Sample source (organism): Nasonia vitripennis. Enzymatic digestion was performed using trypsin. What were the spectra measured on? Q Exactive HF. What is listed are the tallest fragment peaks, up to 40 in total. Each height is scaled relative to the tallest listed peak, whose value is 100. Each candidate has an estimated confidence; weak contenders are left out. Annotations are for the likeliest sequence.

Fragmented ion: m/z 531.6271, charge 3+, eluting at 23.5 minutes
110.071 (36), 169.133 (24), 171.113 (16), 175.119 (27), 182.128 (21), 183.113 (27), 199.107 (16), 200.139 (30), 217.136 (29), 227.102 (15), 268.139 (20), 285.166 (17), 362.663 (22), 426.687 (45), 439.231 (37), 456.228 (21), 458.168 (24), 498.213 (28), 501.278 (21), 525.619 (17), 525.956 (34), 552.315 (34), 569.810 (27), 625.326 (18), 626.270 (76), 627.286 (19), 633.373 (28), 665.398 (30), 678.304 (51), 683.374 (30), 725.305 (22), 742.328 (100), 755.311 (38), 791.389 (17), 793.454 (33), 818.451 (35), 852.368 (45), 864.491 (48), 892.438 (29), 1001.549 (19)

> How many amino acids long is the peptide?
A total of 13 residues.

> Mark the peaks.
110.071 -> imm(H), 175.119 -> y1, 200.139 -> a2, 439.231 -> y3, 456.228 -> b8-NH3++, 501.278 -> y8++, 525.619 -> parent-H2O+++, 525.956 -> parent-NH3+++, 552.315 -> y4, 569.810 -> y9++, 625.326 -> y10-NH3++, 665.398 -> y5, 683.374 -> y11++, 793.454 -> y6, 864.491 -> y7, 1001.549 -> y8

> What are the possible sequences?
QVVQHHAQLIYTR (prob. 99%)
Probable second peptide in the scan: QRPGMGDPEQC[+57.0215]YR (3+), giving 285.166 -> b2, 498.213 -> y3, 626.270 -> y4, 742.328 -> b7, 755.311 -> y5, 852.368 -> y6